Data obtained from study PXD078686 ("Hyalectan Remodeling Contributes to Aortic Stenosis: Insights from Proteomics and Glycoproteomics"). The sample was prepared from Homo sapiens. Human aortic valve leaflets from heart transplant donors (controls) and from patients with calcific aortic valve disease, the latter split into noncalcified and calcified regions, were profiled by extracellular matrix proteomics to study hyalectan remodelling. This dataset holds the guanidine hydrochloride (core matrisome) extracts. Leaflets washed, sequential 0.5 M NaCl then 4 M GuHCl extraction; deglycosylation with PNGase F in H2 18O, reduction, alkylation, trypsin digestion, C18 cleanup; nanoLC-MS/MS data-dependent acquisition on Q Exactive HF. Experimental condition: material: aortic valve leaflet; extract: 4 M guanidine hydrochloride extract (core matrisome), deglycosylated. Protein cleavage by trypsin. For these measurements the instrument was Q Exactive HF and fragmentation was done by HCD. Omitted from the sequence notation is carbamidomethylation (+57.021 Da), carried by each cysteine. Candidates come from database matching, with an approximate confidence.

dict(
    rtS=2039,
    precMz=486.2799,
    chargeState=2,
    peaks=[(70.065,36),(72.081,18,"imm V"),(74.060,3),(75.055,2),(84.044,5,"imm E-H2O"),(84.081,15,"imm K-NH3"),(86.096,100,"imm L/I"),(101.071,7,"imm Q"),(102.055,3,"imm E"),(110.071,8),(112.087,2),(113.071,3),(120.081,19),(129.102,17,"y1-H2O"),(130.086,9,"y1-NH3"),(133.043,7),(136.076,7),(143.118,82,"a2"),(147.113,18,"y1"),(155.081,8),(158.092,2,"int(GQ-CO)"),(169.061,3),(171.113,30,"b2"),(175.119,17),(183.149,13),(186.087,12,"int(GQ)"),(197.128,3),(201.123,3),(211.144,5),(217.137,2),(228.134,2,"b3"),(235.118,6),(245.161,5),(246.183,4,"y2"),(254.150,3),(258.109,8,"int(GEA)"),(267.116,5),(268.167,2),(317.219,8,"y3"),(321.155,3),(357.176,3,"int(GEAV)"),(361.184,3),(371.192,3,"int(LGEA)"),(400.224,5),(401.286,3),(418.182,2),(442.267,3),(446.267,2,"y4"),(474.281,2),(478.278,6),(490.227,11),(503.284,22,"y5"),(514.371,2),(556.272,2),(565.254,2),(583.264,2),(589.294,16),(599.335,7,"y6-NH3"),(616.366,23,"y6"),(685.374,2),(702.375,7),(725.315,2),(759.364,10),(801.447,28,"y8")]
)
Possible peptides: {"GLGQLGEAVK": 0.99}
Modifications: none | Precursor error: +0.5 ppm | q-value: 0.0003 | Source protein: Soluble scavenger receptor cysteine-rich domain-containing protein SSC5D (SSC5D, A1L4H1) | Position in protein: 1534-1543 | Residues whose order the peaks leave open: G1-L2